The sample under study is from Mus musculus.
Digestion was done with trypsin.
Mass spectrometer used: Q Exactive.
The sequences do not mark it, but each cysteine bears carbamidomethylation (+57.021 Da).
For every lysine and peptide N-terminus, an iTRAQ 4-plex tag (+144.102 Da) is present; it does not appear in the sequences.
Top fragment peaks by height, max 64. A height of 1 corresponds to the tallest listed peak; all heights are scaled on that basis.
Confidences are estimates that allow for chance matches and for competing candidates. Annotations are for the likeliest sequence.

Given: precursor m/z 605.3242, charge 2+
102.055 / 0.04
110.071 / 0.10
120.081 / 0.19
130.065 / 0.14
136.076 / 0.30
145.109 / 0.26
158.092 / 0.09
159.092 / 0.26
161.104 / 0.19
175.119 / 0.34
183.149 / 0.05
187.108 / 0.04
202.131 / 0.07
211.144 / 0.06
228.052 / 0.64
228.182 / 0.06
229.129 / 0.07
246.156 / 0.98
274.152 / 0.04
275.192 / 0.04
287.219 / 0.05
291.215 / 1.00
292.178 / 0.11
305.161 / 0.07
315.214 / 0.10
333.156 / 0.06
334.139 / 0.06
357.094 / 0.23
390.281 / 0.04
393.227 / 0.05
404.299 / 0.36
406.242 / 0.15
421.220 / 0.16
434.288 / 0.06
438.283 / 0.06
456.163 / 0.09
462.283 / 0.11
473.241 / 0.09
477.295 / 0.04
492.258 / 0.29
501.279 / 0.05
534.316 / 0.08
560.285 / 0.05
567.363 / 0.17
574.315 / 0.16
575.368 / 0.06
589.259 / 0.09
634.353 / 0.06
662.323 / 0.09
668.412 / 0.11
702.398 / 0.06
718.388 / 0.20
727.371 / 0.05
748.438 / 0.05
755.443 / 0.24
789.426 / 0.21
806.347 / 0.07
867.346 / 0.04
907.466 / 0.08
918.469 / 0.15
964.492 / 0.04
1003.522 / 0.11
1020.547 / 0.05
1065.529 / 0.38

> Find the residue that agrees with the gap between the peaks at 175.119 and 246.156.
Observed difference: 71.037. Matching residue: alanine (A). Residue mass: 71.037.

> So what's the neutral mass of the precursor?
Neutral mass = 2 × (m/z − 1.00728) = 1208.634 Da.

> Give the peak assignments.
y1 +R (175.119), y2 +A (246.156), y6 (718.388), y7 +A (789.426), y8 +E (918.469), b1 +F (292.178), b2 +E (421.220), b3 +A (492.258), b5 +PL (702.398), b7 +FN[Deamidated] (964.492), y1-NH3 (158.092), y2-NH3 (229.129), a2 (393.227), int(FN[Deamidated]A) (334.139), int(PLFN[Deamidated]) (473.241), imm E (102.055), imm F (120.081), tag ion (145.109)

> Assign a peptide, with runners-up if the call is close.
#1 FEAPLFN[Deamidated]AR | 0.99

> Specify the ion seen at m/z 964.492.
The signal at m/z 964.492 is annotated b7: the first 7 residues (FEAPLFN), charge 1+.

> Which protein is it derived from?
NADH-ubiquinone oxidoreductase 75 kDa subunit, mitochondrial (Ndufs1, Q91VD9), residues 409 to 417.